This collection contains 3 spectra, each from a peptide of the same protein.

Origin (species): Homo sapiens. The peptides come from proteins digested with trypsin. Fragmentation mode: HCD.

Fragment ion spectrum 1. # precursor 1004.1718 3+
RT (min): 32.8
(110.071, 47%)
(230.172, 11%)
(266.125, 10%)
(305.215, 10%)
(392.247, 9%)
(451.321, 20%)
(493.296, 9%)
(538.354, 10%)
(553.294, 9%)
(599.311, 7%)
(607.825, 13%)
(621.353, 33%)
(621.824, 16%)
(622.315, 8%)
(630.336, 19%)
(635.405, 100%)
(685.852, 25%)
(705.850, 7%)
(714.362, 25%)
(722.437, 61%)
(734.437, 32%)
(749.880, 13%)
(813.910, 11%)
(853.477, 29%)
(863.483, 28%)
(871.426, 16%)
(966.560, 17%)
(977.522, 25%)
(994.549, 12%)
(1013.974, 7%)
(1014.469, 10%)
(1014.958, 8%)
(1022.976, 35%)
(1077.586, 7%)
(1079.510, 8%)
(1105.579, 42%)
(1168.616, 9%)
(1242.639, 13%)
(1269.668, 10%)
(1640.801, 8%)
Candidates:
#1 [+304.2071]-STQIENQHQGAQDTSDLMSPSK[+304.2071] (prob. 99%)
Labelled peaks:
110.071,immonium H
266.125,internal-QH
305.215,intact tag
392.247,b1
451.321,y1
493.296,b2
538.354,y2
621.353,b3
621.824,b8²⁺
635.405,y3
685.852,b9²⁺
705.850,b10-NH3²⁺
714.362,b10²⁺
722.437,y4
734.437,b4
749.880,b11²⁺
813.910,b12²⁺
853.477,y5
863.483,b5
871.426,b13²⁺
966.560,y6
977.522,b6
1013.974,b16-H2O²⁺
1014.469,b16-NH3²⁺
1022.976,b16²⁺
1077.586,a7
1105.579,b7
1168.616,y8
1242.639,b8
1269.668,y9
1640.801,y13

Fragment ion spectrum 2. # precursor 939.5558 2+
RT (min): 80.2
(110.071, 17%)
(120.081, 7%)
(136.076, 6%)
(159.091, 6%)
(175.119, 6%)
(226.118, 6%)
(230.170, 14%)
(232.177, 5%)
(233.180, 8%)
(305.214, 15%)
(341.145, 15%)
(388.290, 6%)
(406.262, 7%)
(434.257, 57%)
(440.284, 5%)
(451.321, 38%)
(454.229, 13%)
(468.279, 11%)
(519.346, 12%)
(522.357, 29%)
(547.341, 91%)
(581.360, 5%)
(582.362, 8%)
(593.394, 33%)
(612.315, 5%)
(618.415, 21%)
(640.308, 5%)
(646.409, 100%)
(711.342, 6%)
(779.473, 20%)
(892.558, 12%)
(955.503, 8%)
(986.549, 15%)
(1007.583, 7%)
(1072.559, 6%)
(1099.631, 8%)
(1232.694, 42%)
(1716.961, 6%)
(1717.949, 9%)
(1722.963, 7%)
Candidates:
#1 [+304.2071]-ELVPQDLWAAK[+304.2071] (prob. 99%)
Labelled peaks:
159.091,immonium W
226.118,internal-PQ
305.214,intact tag
341.145,internal-PQD
406.262,a1
434.257,b1
451.321,y1
454.229,internal-PQDL
519.346,a2
522.357,y2
547.341,b2
593.394,y3
618.415,a3
640.308,internal-PQDLW
646.409,b3
711.342,internal-PQDLWA
779.473,y4
892.558,y5
986.549,b6
1007.583,y6
1099.631,b7
1232.694,y8

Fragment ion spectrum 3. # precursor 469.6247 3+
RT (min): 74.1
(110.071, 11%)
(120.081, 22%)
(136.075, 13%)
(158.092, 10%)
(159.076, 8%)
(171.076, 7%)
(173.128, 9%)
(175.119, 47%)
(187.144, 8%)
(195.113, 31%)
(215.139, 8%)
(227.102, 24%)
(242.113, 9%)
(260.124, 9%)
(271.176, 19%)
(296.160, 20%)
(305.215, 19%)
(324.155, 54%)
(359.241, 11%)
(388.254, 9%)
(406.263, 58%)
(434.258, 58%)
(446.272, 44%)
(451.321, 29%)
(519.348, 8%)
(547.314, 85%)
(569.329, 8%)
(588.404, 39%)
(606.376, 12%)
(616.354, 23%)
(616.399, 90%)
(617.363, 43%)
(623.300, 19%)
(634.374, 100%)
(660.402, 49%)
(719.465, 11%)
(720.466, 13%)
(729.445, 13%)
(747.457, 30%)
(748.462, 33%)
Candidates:
#1 [+304.2071]-EISIITSALR (prob. 99%)
Labelled peaks:
158.092,y1-NH3
159.076,internal-SA
175.119,y1
187.144,internal-IT-CO
215.139,internal-IT
242.113,internal-TSA-H2O
260.124,internal-TSA
271.176,y2-NH3
305.215,intact tag
359.241,y3
406.263,a1
434.258,b1
446.272,y4
519.348,a2
547.314,y5
606.376,a3
616.354,b3-H2O
634.374,b3
660.402,y6
719.465,a4
729.445,b4-H2O
747.457,b4

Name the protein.
Integrator complex subunit 10 (INTS10, Q9NVR2).

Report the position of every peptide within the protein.
ELVPQDLWAAK (16-26), EISIITSALR (79-88), STQIENQHQGAQDTSDLMSPSK (213-234).

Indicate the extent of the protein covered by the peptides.
That is 43 of 710 residues, so 6%.